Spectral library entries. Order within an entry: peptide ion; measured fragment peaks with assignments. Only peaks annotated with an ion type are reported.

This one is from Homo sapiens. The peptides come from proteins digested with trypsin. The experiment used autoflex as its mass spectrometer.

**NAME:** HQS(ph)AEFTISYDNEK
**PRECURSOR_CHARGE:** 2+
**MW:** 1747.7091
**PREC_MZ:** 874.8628
MZ	Rel. Int.	annotation
258.15	5	y2-18
266.12	7	b2
276.16	14	y2
335.14	9	b3-98
390.20	21	y3
406.18	15	b4-98
433.12	5	b3
505.22	31	y4
522.18	6	internal YDNE
633.20	13	b5
650.27	6	y5-18
651.25	8	y5-17
668.29	16	y5
755.32	47	y6
780.27	26	b6
797.82	8	y13-17(2+)
806.33	8	y13(2+)
825.87	100	parent-98(2+)
863.30	9	b7-18
865.85	7	parent-18(2+)
866.35	21	parent-17(2+)
868.39	33	y7
881.32	9	b7
896.42	14	b8-98
966.41	8	a8
969.45	16	y8
976.38	12	b8-18
994.41	8	b8
1081.43	6	b9
Reliability: 0.99

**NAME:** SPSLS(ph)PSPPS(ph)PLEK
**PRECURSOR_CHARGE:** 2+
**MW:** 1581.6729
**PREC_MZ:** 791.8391
MZ	Rel. Int.	annotation
276.15	4	y2
367.20	5	b4-18
385.21	5	b4
389.24	3	y3
454.23	14	b5-98
486.29	11	y4
552.21	8	b5
555.31	5	y5-98
572.24	4	internal PPS(ph)PL
607.29	3	y11-98(2+)
607.80	4	y11-98(2+)+i
650.81	4	y12-98(2+)
653.29	3	y5
699.34	2	y13-98(2+)
699.79	3	y12(2+)
718.28	17	b7-18
736.28	15	b7
742.85	100	parent-98(2+)
749.42	10	y7-98
782.83	8	parent-18(2+)
847.39	27	y7
933.49	4	y9-98
934.42	3	y8
999.42	8	b10-98
1031.48	21	y9
1100.50	6	y10-98
1198.47	4	y10
Reliability: 0.99

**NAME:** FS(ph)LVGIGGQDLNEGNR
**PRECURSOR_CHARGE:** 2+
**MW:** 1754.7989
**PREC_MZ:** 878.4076
MZ	Rel. Int.	annotation
330.18	16	b3-98
346.18	12	y3
429.24	31	b4-98
486.27	38	b5-98
577.78	8	y11-18(2+)
599.35	32	b6-98
664.83	16	y13(2+)
697.34	7	b6
721.37	7	y14(2+)
817.37	7	y7
829.42	21	parent-98(2+)
829.92	28	parent-98(2+)+i
1002.46	38	y9
1059.48	100	y10
1154.55	8	y11-18
1172.57	9	y11
1229.58	23	y12
Reliability: 0.99